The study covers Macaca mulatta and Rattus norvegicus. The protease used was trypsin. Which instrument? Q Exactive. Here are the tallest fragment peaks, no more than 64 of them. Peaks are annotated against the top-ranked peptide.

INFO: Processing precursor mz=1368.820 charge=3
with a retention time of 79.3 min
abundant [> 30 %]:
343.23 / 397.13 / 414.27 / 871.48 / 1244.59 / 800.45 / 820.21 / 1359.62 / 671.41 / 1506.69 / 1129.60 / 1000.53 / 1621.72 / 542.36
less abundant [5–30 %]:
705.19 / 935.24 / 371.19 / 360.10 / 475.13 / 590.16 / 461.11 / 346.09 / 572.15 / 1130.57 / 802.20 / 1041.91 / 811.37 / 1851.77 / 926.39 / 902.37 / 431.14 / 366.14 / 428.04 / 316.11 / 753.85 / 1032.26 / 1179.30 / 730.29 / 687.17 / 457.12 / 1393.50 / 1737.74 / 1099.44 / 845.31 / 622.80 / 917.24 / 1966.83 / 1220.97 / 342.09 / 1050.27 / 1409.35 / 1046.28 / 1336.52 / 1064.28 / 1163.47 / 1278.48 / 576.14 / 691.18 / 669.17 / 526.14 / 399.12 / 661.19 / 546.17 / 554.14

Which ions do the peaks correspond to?
343.23 (y3+), 414.27 (y4+), 542.36 (y5+), 671.41 (y6+), 800.45 (y7+), 871.48 (y8+), 1000.53 (y9+), 1244.59 (y11+), 622.80 (y11++), 1359.62 (y12+), 1506.69 (y13+), 753.85 (y13++), 1621.72 (y14+), 811.37 (y14++), 1851.77 (y16+), 926.39 (y16++), 1966.83 (y17+), 1220.97 (y21++), 1278.48 (y22++), 1393.50 (y24++), 371.19 (b4+), 730.29 (b7+), 845.31 (b8+), 316.11 (int ADE), 342.09 (int DED-H2O), 346.09 (int DDD), 360.10 (int DED), 431.14 (int ADED), 461.11 (int DDDD), 475.13 (int DEDD)

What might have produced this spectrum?
LAADEDDDDDDEDDDDEDDDDDDFDDEEAEEKAPVK [confident]